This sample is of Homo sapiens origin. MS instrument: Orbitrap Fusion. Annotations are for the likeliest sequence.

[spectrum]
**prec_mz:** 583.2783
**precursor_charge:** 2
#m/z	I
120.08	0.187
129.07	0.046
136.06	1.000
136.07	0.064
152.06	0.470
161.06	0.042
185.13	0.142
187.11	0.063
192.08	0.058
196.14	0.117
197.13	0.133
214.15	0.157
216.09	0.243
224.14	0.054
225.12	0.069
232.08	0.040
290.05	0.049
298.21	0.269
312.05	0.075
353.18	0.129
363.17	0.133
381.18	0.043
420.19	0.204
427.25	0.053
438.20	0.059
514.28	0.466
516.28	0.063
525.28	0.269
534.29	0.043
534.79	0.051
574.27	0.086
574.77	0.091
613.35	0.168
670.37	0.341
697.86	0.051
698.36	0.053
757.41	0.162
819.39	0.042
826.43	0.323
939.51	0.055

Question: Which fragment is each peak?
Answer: 185.13 = y1 +R(+10), 298.21 = y2 +I, 427.25 = y3 +E, 514.28 = y4 +S, 613.35 = y5 +V, 670.37 = y6 +G, 757.41 = y7 +S, 826.43 = y8-H3PO4, 939.51 = y9-H3PO4, 224.14 = b2-H2O, 225.12 = b2-NH3, 214.15 = a2, 534.29 = parent-H3PO4++, 574.27 = parent-H2O++, 187.11 = internal-VS, 534.79 = parent-H3PO4++ iso1, 574.77 = parent-H2O++ iso1

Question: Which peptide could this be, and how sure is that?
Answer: QLS(ph)SGVSEIR(+10)
Match confidence: fairly confident
Could also be: nothing close

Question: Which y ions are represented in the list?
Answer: y1, y2, y3, y4, y5, y6 and y7.